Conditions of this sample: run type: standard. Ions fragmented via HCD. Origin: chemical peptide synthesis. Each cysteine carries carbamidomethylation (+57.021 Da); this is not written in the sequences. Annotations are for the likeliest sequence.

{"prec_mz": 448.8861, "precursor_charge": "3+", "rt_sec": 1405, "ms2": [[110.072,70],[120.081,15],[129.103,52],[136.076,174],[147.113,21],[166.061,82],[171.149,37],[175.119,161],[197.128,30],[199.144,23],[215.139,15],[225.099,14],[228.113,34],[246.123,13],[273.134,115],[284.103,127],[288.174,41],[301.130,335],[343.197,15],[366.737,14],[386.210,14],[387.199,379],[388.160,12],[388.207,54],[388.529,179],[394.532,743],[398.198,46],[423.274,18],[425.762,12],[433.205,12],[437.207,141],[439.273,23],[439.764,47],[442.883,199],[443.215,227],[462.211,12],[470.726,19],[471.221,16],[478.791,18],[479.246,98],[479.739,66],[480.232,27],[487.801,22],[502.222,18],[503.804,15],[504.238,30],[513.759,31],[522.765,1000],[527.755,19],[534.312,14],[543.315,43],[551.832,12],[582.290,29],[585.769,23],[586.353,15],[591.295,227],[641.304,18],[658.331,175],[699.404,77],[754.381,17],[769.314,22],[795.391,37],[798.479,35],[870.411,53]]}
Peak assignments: {"110.072": "Imm-H", "136.076": "Imm-Y", "175.119": "y1", "225.099": "internal HS", "273.134": "a2", "301.130": "b2", "386.210": "y6^2+", "387.199": "y3", "388.160": "b3", "394.532": "y9^3+", "442.883": "precursor-18^3+", "443.215": "precursor-17^3+", "470.726": "b7-18^2+", "471.221": "b7-17^2+", "479.246": "y7^2+", "502.222": "y4", "513.759": "y8-18^2+", "522.765": "y8^2+", "582.290": "y9-18^2+", "585.769": "b9^2+", "591.295": "y9^2+", "641.304": "y5-17", "658.331": "y5", "754.381": "y6-17"}
Candidate: YHSWLRDPDR (prob. 99%)
Formula: C60H85N19O17
Theoretical neutral mass: 1343.6371 Da
Precursor error: -0.5 ppm
Cleavages seen: 8 of 9
Residues whose order the peaks leave open: P8-D9